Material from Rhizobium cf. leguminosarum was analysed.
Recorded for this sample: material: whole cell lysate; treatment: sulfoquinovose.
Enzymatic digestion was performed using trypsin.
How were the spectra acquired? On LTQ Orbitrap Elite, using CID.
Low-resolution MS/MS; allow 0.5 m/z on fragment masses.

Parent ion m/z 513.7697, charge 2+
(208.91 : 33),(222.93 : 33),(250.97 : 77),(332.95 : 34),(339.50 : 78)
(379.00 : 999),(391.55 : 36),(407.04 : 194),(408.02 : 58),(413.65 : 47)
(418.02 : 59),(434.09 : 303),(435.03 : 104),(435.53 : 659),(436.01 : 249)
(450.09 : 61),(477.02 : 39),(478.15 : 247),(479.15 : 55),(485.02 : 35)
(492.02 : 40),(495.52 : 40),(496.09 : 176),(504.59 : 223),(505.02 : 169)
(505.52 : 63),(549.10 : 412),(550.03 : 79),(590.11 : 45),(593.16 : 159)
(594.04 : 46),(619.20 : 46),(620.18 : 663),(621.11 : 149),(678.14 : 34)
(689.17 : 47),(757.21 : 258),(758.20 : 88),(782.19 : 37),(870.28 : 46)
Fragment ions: 332.95 y3, 434.09 y4, 549.10 y5, 620.18 y6, 757.21 y7, 379.00 y7^2, 870.28 y8, 435.53 y8^2, 407.04 b4, 478.15 b5, 593.16 b6, 504.59 p-18^2, 408.02 b4 M+1, 435.03 y4 M+1, 479.15 b5 M+1, 550.03 y5 M+1, 594.04 b6 M+1, 621.11 y6 M+1, 758.20 y7 M+1
Peptide: GVLHAN[+0.9840]TASR
Probability: 98%
Mods: deamidation on N6 | Calculated monoisotopic mass: 1025.5254 Da | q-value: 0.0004 | Observed mass: 1025.525 Da